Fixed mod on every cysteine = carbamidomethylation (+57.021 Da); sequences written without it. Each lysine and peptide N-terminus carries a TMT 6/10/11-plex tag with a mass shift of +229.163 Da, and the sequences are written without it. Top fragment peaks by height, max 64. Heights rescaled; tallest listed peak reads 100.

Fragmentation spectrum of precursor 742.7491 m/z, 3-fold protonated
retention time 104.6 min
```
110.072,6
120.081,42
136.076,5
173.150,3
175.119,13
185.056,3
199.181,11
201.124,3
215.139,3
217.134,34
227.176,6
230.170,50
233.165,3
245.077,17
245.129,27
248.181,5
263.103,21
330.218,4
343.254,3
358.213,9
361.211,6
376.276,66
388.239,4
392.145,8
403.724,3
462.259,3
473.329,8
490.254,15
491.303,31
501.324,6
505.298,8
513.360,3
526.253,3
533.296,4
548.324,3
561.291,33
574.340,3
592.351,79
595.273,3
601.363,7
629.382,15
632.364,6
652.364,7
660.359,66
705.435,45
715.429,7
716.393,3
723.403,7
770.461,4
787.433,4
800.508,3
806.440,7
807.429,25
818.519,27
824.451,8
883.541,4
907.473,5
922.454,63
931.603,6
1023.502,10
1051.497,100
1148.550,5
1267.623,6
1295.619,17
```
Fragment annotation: 376.28: y1+ +K, 491.30: y2+ +D, 592.35: y3+ +T, 705.44: y4+ +I, 818.52: y5+ +L, 931.60: y6+ +I, 361.21: b1+ +M, 490.25: b2+ +E, 561.29: b3+ +A, 660.36: b4+ +V, 807.43: b5+ +F, 922.45: b6+ +D, 1051.50: b7+ +E, 1148.55: b8+ +P, 1295.62: b9+ +F, 574.34: y3-H2O+, 800.51: y5-H2O+, 462.26: a2+, 533.30: a3+, 632.36: a4+, 1023.50: a7+, 1267.62: a9+, 199.18: int. IL-CO, 215.14: int. IT, 217.13: int. PF-CO, 227.18: int. IL, 245.08: int. DE, 245.13: int. PF, 263.10: int. FD, 358.21: int. PFI, 392.15: int. FDE, 120.08: imm F, 230.17: intact tag
Peptide: MEAVFDEPFILITDK, probability 90%
Modified residues: only the fixed ones
Theoretical neutral mass: 2225.2059 Da
Error: +8.8 ppm
Bonds covered: 14 of 14
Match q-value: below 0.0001
Order taken from the database: none

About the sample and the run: Sample: Synechococcus elongatus PCC 7942 = FACHB-805. Sample details: strain: PCC 7942; method: TMT labelling, nanoLC-MS/MS Q Exactive HF-X, HCD DDA; mixed conditions: uninduced, 2 h induced, 4 h induced degron system (3 replicates each). The digesting enzyme was trypsin.